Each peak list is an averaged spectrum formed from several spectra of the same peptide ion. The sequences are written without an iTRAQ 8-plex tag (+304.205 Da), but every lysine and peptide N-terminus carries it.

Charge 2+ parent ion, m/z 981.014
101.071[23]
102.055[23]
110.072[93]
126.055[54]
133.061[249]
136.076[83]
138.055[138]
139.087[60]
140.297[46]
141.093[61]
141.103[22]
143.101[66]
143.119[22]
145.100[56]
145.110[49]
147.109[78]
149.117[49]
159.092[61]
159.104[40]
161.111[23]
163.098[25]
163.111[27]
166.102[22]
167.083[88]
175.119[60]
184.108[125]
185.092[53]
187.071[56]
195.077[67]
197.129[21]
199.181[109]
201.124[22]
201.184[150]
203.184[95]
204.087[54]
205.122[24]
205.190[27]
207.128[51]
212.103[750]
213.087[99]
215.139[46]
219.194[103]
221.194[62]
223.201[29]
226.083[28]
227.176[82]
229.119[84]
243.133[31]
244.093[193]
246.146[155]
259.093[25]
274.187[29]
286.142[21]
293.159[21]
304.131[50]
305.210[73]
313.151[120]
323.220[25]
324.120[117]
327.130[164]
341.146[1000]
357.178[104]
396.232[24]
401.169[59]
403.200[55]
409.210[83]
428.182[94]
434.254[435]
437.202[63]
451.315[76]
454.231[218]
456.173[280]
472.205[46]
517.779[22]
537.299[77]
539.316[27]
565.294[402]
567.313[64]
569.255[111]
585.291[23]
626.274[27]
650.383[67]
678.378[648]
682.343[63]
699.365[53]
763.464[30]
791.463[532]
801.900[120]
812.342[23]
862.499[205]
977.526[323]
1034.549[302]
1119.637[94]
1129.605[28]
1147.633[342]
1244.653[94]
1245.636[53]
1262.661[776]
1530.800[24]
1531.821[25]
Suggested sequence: EMLIADGIDPNELLN - confident
Mods: only the fixed ones; Elemental formula: C78[13C]7H141N20[15N]O29S; Residues whose order the peaks leave open: P10-L13
Ions assigned: 341.15: internal-PNE, 1262.66: b9, 212.10: internal-PN, 678.38: b3, 791.46: b4, 434.25: b1, 565.29: b2, 1147.63: b8, 977.53: b6, 1034.55: b7, 456.17: internal-DPNE, 133.06: y1, 454.23: internal-PNEL, 862.50: b5, 244.09: internal-NE, 327.13: internal-DPN, 246.15: y2, 184.11: internal-PN-CO, 199.18: internal-LI-CO, 357.18: internal-NEL, 213.09: internal-DP, 1119.64: a8, 1244.65: b9-H2O, 229.12: y2-NH3, 227.18: internal-LI, 537.30: a2, 305.21: whole tag, 650.38: a3, 567.31: internal-PNELL, 682.34: y6-NH3, 401.17: internal-DGID, 187.07: internal-AD, 185.09: internal-DP-CO, 699.37: y6, 1245.64: b9-H2O 13C, 215.14: internal-EL-CO, 243.13: internal-EL, 763.46: a4, 226.08: internal-NE-H2O, 585.29: y5-NH3, 102.06: immonium E, 286.14: internal-DGI

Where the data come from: Sample origin: Escherichia coli. Fragmentation used: HCD.